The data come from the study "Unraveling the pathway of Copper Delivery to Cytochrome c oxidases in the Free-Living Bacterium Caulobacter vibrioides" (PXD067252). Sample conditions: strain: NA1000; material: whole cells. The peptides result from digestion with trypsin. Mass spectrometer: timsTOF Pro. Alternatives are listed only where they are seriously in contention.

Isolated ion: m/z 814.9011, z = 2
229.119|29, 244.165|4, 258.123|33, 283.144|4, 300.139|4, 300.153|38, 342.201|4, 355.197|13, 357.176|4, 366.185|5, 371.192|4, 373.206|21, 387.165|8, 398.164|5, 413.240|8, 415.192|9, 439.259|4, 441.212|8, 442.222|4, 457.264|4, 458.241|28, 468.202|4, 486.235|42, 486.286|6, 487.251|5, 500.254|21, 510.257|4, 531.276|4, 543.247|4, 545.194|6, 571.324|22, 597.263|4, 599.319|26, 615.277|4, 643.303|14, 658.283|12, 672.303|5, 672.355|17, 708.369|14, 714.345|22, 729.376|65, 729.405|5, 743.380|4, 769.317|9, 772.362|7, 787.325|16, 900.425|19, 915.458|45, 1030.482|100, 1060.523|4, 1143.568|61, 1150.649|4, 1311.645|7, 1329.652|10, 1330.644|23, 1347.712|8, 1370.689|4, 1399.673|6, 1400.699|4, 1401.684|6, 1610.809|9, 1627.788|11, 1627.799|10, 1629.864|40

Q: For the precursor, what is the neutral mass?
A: From (m/z − 1.00728) × 2 we get 1627.788 Da.

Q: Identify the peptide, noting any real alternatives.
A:
1. VEAWLDWGGEIEPK (high, 99%)

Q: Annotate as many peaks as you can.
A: 229.119 = b2; 244.165 = y2; 258.123 = int AW; 300.153 = b3; 355.197 = y3-H2O; 357.176 = int GGEI; 373.206 = y3; 387.165 = int EAW; 458.241 = a4; 486.235 = b4; 486.286 = y4; 500.254 = int EAWL; 571.324 = a5; 599.319 = b5; 672.355 = y6; 714.345 = b6; 729.376 = y7; 900.425 = b7; 915.458 = y8; 1030.482 = y9; 1143.568 = y10; 1311.645 = y11-H2O; 1329.652 = y11

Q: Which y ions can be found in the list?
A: y2, y3, y4, y6, y7, y8, y9, y10 and y11.

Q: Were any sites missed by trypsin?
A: Missed cleavages: none.

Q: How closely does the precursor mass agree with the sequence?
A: The theoretical value, m/z 814.9014, yields a relative error of -0.4 ppm.